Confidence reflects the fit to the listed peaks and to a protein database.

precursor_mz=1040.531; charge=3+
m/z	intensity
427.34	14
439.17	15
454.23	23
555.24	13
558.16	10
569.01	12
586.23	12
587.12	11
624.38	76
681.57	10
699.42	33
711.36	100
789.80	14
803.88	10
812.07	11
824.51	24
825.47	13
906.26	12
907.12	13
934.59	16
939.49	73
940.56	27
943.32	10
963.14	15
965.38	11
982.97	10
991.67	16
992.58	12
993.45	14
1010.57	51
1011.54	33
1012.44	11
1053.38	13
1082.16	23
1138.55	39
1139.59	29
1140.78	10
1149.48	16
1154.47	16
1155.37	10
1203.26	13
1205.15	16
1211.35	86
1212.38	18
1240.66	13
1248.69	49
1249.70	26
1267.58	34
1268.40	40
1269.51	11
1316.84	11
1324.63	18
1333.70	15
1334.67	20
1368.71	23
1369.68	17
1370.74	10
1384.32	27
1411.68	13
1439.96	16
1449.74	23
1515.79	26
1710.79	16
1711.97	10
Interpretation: LEEDVLP(+15.99)EMGIK(+6.02)EVFTEQADLSGITEAK(+6.02)
Match probability: 55%
Could also be: LEEDVLPEM(+15.99)GIK(+6.02)EVFTEQADLSGITEAK(+6.02) (confidence 40%)
The doubt is over which residue is modified.
Source protein: Serine (or cysteine) peptidase inhibitor, clade A, member 3K (Serpina3k, A0A0R4J0I1)
Protein's organism: Mus musculus
Interpreted peaks, taking the likeliest candidate:
427.34	14	unassigned
439.17	15	unassigned
454.23	23	y4
555.24	13	unassigned
558.16	10	unassigned
569.01	12	unassigned
586.23	12	b5
587.12	11	unassigned
624.38	76	y6
681.57	10	unassigned
699.42	33	b6
711.36	100	y7
789.80	14	unassigned
803.88	10	unassigned
812.07	11	unassigned
824.51	24	y8
825.47	13	y8 M+1
906.26	12	unassigned
907.12	13	unassigned
934.59	16	unassigned
939.49	73	y9
940.56	27	y9 M+1
943.32	10	unassigned
963.14	15	unassigned
965.38	11	unassigned
982.97	10	unassigned
991.67	16	b17^2+
992.58	12	unassigned
993.45	14	unassigned
1010.57	51	y10
1011.54	33	y10 M+1
1012.44	11	unassigned
1053.38	13	unassigned
1082.16	23	b19-H2O^2+
1138.55	39	y11
1139.59	29	y11 M+1
1140.78	10	unassigned
1149.48	16	unassigned
1154.47	16	y21^2+
1155.37	10	unassigned
1203.26	13	unassigned
1205.15	16	b21^2+
1211.35	86	y22^2+
1212.38	18	unassigned
1240.66	13	unassigned
1248.69	49	b22^2+
1249.70	26	unassigned
1267.58	34	y12 or y23^2+
1268.40	40	unassigned
1269.51	11	unassigned
1316.84	11	unassigned
1324.63	18	b24-H2O^2+
1333.70	15	b24^2+
1334.67	20	unassigned
1368.71	23	y13
1369.68	17	y13 M+1
1370.74	10	unassigned
1384.32	27	b25^2+
1411.68	13	unassigned
1439.96	16	unassigned
1449.74	23	unassigned
1515.79	26	y14
1710.79	16	unassigned
1711.97	10	unassigned

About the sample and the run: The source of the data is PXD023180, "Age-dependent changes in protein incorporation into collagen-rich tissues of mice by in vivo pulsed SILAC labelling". The analysed material came from Mus musculus. Experimental condition: treatment: pulsed SILAC heavy lysine diet. Digestion was done with trypsin. Which fragmentation method? CID. Expect fragment mass errors of up to 0.5 m/z.